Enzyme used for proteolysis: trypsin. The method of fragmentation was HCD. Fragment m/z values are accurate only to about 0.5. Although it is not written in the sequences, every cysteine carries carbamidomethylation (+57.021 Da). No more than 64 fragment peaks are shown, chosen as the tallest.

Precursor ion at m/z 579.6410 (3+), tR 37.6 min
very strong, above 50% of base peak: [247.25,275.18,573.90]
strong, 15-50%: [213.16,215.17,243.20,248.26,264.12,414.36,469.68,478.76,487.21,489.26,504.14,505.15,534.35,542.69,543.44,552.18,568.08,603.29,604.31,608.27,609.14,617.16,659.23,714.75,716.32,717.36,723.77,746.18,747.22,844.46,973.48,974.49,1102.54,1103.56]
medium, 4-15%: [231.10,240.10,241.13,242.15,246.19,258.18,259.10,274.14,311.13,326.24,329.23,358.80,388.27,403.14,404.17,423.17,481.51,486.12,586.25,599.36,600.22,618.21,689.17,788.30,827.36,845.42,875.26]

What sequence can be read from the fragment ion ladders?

Precursor neutral mass is 1735.901 Da (m/z 579.6410, charge state 3+).

Here is the y series, read from the C-terminus and starting from water plus a proton (19.018):
y2 275.18: +256.16 = perhaps K/Q + K/Q
y3 388.27: +113.09 = L/I
y4 489.26: +100.99 = T
y5 603.29: +114.03 = N
y6 716.32: +113.03 = L/I
y7 844.46: +128.14 = K/Q
y8 973.48: +129.02 = E
y9 1102.54: +129.06 = E
Remainder from the last y ion to MH+: 634.37 = a gap of unknown composition

The steps fix <634.37>EE(K/Q)LNTL<256.16>, where a mass stands for residues that they leave open. Any L could be I.

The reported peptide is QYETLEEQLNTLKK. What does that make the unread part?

QYETL weighs 634.296, for the gap of 634.37.
KK weighs 256.190, for the gap of 256.16.
Whole peptide: calculated 1735.899 Da, measured 1735.901.

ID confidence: confident
What each peak is: 264.12 a2, 275.18 y2, 358.80 y6++, 388.27 y3, 423.17 y7++, 487.21 y8++, 489.26 y4, 504.14 b4-H2O, 552.18 y9++, 573.90 precursor-H2O+++, 586.25 y5-NH3, 603.29 y5, 604.31 y5 M+1, 608.27 y10++, 659.23 y11++, 716.32 y6, 717.36 y6 M+1, 844.46 y7, 845.42 y7 M+1, 875.26 b7-H2O, 973.48 y8, 1102.54 y9